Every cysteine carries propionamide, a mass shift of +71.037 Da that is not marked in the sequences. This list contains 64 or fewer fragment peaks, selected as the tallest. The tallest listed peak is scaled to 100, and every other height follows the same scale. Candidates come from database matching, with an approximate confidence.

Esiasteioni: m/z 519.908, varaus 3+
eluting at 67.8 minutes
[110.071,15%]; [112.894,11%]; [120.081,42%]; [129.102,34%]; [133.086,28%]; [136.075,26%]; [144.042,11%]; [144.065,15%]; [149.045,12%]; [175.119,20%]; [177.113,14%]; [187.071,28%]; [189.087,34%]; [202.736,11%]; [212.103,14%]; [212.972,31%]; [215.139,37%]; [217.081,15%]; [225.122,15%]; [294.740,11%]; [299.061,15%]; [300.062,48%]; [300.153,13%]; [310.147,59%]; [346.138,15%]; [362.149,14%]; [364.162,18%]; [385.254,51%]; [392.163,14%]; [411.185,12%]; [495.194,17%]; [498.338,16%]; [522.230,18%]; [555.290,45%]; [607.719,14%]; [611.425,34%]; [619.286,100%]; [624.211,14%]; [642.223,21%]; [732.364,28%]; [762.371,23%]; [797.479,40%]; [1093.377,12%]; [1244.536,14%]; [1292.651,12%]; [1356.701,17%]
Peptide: DTFMM[Oxidation]IALPNM[Oxidation]NK
Confidence: likely, 80%
Alternative assignments: DTFM[Oxidation]MIALPNM[Oxidation]NK [unlikely, 15%]
Same sequence; the site is what is uncertain.
Protein: Kynurenine 3-monooxygenase (KMO, A0A3Q1M294) | Protein positions: 219-231 | Organism: Bos taurus
Ion assignments for the first candidate:
[110.071,15%] <?>; [112.894,11%] <?>; [120.081,42%] <immonium F>; [129.102,34%] <y1-H2O+>; [133.086,28%] <?>; [136.075,26%] <?>; [144.042,11%] <?>; [144.065,15%] <?>; [149.045,12%] <?>; [175.119,20%] <?>; [177.113,14%] <?>; [187.071,28%] <?>; [189.087,34%] <a2+>; [202.736,11%] <?>; [212.103,14%] <?>; [212.972,31%] <?>; [215.139,37%] <?>; [217.081,15%] <b2+>; [225.122,15%] <?>; [294.740,11%] <?>; [299.061,15%] <?>; [300.062,48%] <?>; [300.153,13%] <?>; [310.147,59%] <y5++>; [346.138,15%] <b3-H2O+>; [362.149,14%] <?>; [364.162,18%] <?>; [385.254,51%] <?>; [392.163,14%] <int MM[Oxidation]I>; [411.185,12%] <?>; [495.194,17%] <b4+>; [498.338,16%] <?>; [522.230,18%] <y4+>; [555.290,45%] <y5-CH4SO+>; [607.719,14%] <?>; [611.425,34%] <?>; [619.286,100%] <y5+>; [624.211,14%] <b5-H2O+>; [642.223,21%] <b5+>; [732.364,28%] <y6+>; [762.371,23%] <?>; [797.479,40%] <?>; [1093.377,12%] <?>; [1244.536,14%] <?>; [1292.651,12%] <?>; [1356.701,17%] <?>
Probable co-eluting peptide: ELGELLPLR (2+, m/z 520.31): 175.119 [y1+]; 300.153 [b3+]; 385.254 [y3+]; 498.338 [y4+]; 611.425 [y5+]

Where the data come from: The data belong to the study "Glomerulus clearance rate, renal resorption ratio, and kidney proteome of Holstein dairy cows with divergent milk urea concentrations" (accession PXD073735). The sample analysed here came from Bos taurus. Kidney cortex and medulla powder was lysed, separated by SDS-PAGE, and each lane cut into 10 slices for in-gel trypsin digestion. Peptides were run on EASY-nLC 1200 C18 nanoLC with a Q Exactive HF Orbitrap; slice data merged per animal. Sample details: strain: German Holstein; material: kidney cortex and medulla; medium: total mixed ration, 15% crude protein. The peptides come from proteins digested with trypsin. Acquisition instrument: Q Exactive HF.